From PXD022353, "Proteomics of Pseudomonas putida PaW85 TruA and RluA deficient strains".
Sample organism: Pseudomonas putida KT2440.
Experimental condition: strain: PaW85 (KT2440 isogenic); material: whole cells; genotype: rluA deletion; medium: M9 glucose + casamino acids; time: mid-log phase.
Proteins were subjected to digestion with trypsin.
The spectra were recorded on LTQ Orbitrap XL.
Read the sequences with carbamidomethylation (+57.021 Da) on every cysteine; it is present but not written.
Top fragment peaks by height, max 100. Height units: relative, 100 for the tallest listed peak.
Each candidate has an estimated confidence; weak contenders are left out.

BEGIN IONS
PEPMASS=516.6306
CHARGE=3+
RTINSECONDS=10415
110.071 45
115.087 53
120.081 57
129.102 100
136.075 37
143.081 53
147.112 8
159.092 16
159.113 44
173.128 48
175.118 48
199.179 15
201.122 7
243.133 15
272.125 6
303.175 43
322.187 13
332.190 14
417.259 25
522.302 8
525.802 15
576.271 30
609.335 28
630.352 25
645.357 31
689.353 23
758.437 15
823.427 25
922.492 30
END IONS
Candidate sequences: {"AAELLKVDVSTVFR": "almost certain, 99%"}
Modified residues: none
Elemental formula: C70H118N18O21
Theoretical neutral mass: 1546.8719 Da
Precursor error: -1.2 ppm
Protein: Transcriptional regulator, LysR family (PP_5300, Q88C83)
Residues: 84-97
Neutral mass: 1546.870 Da
Labelled peaks: 120.08: Imm-F; 115.09: a2+; 143.08: b2+; 175.12: y1+; 922.49: y8+; 609.34: y5+; 823.43: y7+; 525.80: y9++; 322.19: y2+; 522.30: y4+; 272.13: b3+